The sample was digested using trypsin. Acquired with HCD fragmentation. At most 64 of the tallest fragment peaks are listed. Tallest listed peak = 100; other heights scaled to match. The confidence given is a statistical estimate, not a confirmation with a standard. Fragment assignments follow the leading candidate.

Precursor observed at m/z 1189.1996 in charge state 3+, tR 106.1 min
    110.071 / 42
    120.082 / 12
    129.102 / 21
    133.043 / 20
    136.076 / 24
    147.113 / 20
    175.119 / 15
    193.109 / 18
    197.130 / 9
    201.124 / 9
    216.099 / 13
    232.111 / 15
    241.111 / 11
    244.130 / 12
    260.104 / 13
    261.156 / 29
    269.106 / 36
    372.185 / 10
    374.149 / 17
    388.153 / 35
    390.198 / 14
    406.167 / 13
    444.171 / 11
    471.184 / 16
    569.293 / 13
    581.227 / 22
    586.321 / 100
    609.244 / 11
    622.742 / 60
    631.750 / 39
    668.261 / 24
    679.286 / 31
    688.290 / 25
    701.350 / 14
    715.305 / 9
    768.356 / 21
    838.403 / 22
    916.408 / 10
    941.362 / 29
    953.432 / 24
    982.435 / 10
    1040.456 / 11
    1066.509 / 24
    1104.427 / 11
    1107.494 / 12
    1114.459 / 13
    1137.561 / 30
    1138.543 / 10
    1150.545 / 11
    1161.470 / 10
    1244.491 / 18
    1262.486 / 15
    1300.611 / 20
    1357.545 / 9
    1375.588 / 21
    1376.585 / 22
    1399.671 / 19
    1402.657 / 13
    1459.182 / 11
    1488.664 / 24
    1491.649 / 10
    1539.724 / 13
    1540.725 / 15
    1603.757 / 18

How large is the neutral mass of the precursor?
Neutral mass = 3 × (m/z − 1.00728) = 3564.577 Da.

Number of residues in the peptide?
It has 31 residues.

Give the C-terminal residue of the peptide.
Lysine (K)

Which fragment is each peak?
[(110.07, "H immonium"), (120.08, "F immonium"), (129.10, "y1-H2O"), (136.08, "Y immonium"), (147.11, "y1"), (197.13, "int. PV"), (201.12, "int. LS"), (216.10, "int. SQ"), (241.11, "a2"), (244.13, "y2-NH3"), (261.16, "y2"), (269.11, "b2"), (372.19, "y3-H2O"), (388.15, "b3-H2O"), (390.20, "y3"), (406.17, "b3"), (471.18, "b8++"), (569.29, "y5-NH3"), (581.23, "b10++"), (586.32, "y5"), (622.74, "b11-H2O++"), (631.75, "b11++"), (668.26, "b5"), (679.29, "b12-H2O++"), (688.29, "b12++"), (701.35, "y6"), (838.40, "y7"), (916.41, "b16++"), (941.36, "b8"), (953.43, "y8"), (1066.51, "y9"), (1104.43, "b9"), (1137.56, "y10"), (1244.49, "b11-H2O"), (1262.49, "b11"), (1300.61, "y11"), (1357.55, "b12-H2O"), (1375.59, "b12"), (1376.59, "b12 isotope"), (1399.67, "y12"), (1488.66, "b13"), (1603.76, "y14")]

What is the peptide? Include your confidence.
HMHFDGTDYGTLLSQQMGM(+15.99)VYALDHDPVENK (very likely, 85%) or HMHFDGTDYGTLLSQQM(+15.99)GMVYALDHDPVENK (long shot, 15%)
The peaks do not settle the modification site.

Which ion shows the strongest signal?
At m/z 586.321: y5, corresponding to the last 5 residues (PVENK), charge 1+.

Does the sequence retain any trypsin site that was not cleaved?
No missed cleavages.